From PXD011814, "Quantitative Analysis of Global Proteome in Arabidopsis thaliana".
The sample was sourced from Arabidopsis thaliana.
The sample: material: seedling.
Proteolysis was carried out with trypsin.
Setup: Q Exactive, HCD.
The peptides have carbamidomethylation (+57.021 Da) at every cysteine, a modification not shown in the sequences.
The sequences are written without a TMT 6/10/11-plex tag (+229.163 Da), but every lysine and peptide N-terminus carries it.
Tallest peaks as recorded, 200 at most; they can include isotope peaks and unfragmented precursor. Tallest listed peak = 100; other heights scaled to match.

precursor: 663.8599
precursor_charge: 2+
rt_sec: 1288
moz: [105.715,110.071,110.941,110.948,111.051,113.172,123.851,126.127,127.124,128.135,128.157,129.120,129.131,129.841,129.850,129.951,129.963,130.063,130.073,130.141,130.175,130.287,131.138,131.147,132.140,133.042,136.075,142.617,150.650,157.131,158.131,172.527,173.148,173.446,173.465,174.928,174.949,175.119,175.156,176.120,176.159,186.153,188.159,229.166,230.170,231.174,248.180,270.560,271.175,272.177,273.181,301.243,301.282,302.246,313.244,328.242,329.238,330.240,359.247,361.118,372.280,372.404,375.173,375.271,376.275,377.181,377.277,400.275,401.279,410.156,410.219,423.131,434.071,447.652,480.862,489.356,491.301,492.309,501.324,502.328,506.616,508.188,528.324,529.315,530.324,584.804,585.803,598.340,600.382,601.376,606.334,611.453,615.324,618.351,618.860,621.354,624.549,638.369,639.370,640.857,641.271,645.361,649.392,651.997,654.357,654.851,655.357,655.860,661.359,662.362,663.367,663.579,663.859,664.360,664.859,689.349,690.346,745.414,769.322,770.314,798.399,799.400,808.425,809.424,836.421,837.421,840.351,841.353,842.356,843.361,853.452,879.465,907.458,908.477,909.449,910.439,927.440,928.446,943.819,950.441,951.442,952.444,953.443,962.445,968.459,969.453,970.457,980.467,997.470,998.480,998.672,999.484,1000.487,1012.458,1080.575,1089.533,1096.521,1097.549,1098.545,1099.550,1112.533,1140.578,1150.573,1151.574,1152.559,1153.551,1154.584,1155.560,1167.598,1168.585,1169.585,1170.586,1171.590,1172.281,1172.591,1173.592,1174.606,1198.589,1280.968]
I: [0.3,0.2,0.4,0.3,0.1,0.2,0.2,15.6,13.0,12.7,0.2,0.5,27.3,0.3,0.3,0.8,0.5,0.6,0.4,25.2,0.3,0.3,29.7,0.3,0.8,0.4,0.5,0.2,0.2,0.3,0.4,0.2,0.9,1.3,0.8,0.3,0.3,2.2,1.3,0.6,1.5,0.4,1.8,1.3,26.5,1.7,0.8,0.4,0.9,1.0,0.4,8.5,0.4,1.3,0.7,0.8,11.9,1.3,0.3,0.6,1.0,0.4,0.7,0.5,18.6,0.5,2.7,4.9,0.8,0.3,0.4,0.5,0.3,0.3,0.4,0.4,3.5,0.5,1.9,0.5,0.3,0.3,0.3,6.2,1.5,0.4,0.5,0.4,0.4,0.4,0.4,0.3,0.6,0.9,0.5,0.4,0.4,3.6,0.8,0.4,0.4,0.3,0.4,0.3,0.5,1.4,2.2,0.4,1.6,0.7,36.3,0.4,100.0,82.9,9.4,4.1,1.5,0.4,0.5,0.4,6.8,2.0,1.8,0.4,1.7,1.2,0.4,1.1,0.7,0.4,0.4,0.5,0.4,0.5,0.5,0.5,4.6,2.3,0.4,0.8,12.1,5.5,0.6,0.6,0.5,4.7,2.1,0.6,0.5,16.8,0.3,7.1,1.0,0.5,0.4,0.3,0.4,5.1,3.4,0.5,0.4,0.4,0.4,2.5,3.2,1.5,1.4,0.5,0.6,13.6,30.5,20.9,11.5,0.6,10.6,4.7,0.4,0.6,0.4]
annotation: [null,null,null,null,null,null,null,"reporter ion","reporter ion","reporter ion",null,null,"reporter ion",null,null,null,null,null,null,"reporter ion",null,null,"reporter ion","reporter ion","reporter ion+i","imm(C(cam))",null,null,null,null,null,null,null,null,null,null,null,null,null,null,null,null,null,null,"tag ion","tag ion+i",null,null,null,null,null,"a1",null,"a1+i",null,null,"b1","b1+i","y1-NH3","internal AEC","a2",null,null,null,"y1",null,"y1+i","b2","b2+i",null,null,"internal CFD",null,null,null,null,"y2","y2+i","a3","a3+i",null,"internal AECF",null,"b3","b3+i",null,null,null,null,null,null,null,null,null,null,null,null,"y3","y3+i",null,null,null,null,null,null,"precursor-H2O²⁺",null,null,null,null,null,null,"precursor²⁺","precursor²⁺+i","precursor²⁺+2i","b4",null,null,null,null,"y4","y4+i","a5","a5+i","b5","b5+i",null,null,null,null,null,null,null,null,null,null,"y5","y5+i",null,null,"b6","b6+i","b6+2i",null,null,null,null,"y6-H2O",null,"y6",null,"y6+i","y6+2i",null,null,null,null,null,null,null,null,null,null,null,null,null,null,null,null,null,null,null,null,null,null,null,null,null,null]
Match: VAECFDK (confidence 0.99)
Mods: only the fixed ones
Molecular formula: C53[13C]8H97N11[15N]2O17S
Calculated monoisotopic mass: 1325.7055 Da
Precursor error: -0.2 ppm
Share of listed intensity explained: 70%
Cleavages seen: 6 of 6
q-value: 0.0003
Measured neutral mass: 1325.705 Da
Order not shown by the fragments: none